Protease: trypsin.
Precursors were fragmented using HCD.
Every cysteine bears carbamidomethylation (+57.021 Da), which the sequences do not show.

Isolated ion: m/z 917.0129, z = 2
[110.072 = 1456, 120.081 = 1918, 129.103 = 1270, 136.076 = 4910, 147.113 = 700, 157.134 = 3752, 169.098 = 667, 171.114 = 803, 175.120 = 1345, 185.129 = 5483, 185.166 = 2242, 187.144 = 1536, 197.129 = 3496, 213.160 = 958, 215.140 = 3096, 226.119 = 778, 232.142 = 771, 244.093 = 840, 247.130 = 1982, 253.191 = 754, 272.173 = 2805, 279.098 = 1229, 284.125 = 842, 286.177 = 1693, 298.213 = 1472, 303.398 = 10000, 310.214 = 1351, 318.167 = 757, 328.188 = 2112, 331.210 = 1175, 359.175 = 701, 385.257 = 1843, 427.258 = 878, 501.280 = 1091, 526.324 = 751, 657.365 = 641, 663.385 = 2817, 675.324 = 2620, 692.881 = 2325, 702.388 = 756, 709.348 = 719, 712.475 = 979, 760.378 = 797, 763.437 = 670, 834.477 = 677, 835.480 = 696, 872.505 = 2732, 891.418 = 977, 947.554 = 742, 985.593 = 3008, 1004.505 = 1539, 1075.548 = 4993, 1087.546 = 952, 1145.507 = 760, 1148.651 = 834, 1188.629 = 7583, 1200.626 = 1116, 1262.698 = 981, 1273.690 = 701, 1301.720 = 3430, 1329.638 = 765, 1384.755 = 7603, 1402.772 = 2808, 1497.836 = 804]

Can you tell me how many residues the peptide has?
Residues: 17.

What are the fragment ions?
247.130 -> y2 +LD, 318.167 -> y3 +A, 185.129 -> b2 +AL, 298.213 -> b3 +L, 427.258 -> b4 +E, 526.324 -> b5 +V, 663.385 -> b6 +H, 1004.505 -> b9 +PED, 1075.548 -> b10 +A, 1188.629 -> b11 +L, 1301.720 -> b12 +L, 1402.772 -> b13 +T, 1384.755 -> b13-H2O, 692.881 -> b13-H2O++, 1497.836 -> b14-H2O, 157.134 -> a2, 187.144 -> int(LT-CO), 197.129 -> int(LT-H2O), 215.140 -> int(LT), 286.177 -> int(TIA), 110.072 -> Imm-H

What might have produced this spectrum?
1. ALLEVHPEDALLTIALD | firm, 99%

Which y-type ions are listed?
y2 and y3.

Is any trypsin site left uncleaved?
Missed sites: 0.

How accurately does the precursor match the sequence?
With a calculated m/z of 917.0038, the error comes to +9.9 ppm.

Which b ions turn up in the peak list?
b2, b3, b4, b5, b6, b9, b10, b11, b12 and b13.